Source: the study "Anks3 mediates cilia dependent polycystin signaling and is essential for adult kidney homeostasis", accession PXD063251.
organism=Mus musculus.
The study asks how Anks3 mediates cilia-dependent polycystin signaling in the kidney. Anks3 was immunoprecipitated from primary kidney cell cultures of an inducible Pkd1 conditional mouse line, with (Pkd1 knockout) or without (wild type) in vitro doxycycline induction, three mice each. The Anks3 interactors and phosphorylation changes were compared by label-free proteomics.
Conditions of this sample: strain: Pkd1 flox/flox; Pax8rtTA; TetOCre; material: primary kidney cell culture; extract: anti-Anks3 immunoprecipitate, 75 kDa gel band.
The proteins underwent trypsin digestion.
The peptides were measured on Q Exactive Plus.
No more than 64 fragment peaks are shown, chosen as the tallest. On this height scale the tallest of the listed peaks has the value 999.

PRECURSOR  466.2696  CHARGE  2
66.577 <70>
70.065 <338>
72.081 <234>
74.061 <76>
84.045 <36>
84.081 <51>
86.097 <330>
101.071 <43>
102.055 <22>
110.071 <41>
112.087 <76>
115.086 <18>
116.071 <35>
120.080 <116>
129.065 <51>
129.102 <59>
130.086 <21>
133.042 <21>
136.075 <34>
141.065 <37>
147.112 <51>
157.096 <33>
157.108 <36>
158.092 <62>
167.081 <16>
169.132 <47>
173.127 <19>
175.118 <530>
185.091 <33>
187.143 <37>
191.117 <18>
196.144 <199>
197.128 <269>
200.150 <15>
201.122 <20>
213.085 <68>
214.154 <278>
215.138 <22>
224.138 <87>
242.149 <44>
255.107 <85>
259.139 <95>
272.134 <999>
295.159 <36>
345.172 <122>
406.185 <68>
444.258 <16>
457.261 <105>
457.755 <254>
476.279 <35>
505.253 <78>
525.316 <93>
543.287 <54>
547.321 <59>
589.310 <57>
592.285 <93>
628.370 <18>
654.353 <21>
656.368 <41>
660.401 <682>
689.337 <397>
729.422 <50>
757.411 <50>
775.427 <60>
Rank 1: RN[Deamidated]LASITR 99%
Precursor error: -0.0 ppm; Bonds covered: 7 of 7; Source protein: Scinderin (Scin, Q60604); Position in protein: 517-524; Organism: Mus musculus; Measured neutral mass: 930.525 Da
What each peak is: 272.134: b2 | 660.401: y6 | 175.118: y1 | 86.097: immonium L/I | 197.128: internal IT-H2O | 457.755: parent-NH3^2 | 457.261: parent-H2O^2 | 259.139: y2-NH3 | 255.107: b2-NH3 | 112.087: immonium R-NH3 | 74.061: immonium T | 158.092: y1-NH3 | 775.427: y7 | 547.321: y5 | 543.287: b5 | 757.411: b7 | 729.422: a7 | 656.368: b6 | 187.143: internal IT-CO | 157.108: y1-H2O | 476.279: y4 | 215.138: internal IT | 201.122: internal SI | 173.127: internal SI-CO